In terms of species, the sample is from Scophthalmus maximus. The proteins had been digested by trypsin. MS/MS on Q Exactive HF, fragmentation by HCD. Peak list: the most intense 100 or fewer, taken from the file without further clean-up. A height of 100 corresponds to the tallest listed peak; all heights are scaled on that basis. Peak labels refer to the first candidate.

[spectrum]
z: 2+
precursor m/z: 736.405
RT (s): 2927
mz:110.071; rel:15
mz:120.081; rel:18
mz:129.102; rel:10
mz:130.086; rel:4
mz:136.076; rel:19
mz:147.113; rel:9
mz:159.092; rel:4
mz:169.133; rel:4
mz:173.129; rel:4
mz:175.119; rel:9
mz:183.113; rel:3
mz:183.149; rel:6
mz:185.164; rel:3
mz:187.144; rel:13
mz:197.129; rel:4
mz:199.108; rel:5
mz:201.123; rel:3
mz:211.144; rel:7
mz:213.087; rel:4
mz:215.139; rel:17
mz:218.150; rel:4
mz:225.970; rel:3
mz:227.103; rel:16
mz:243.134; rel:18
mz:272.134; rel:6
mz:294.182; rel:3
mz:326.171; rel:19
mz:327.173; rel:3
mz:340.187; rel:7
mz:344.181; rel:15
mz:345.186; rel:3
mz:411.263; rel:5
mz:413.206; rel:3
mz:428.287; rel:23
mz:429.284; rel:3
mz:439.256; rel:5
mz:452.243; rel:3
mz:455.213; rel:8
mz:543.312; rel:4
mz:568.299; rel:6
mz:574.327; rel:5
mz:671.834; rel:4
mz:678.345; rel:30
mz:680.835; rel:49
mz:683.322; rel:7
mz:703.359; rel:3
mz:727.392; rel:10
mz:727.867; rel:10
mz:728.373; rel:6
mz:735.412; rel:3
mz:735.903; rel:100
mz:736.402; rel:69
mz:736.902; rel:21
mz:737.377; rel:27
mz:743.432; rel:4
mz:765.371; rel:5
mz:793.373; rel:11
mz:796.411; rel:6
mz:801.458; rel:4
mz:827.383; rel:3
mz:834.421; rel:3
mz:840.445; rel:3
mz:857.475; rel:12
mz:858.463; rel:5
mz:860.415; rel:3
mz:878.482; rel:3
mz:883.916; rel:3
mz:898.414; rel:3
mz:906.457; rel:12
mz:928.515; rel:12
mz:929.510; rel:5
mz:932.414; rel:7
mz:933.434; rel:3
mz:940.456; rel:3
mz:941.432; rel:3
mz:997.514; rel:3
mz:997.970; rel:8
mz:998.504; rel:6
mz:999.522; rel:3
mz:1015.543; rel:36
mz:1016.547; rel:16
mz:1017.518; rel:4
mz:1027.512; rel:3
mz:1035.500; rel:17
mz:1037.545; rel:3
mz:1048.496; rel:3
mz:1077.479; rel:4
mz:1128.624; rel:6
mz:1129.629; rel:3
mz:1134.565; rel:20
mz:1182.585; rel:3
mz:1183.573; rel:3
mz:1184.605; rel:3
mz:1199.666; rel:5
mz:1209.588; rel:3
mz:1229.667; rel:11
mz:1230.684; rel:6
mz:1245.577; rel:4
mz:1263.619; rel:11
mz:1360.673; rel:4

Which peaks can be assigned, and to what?
y1 +K = 147.11, y2 +A = 218.15, y4 +PL = 428.29, y5 +D = 543.31, y7 +SL = 743.43, y8 +N = 857.48, y9 +A = 928.52, y10 +S = 1015.54, y11 +I = 1128.62, y12 +T = 1229.67, b2 +LE = 243.13, b3 +T = 344.18, y1-H2O = 129.10, y1-NH3 = 130.09, y2-NH3 = 201.12, y4-NH3 = 411.26, y8-NH3 = 840.45, y10-NH3 = 998.50, b3-H2O = 326.17, b4-H2O = 439.26, a2 = 215.14, p-H2O++ = 727.39, p++ = 736.40, internal-SLDP = 413.21, b3-H2O isotope = 327.17, b3 isotope = 345.19, p++ isotope = 736.90, y10 isotope = 1016.55, y11 isotope = 1129.63

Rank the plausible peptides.
LETISANSLDPLAK, probability 99%
Further peaks fit a co-eluting peptide: IPEVEIDPEGTFK, 2+, precursor 737.38. Ions: b2 = 211.14, y2 = 294.18, b3 = 340.19, b5 = 568.30, y6 = 678.35, y7 = 793.37, b7 = 796.41, y8 = 906.46, y9 = 1035.50, y10 = 1134.57, y11 = 1263.62, y12 = 1360.67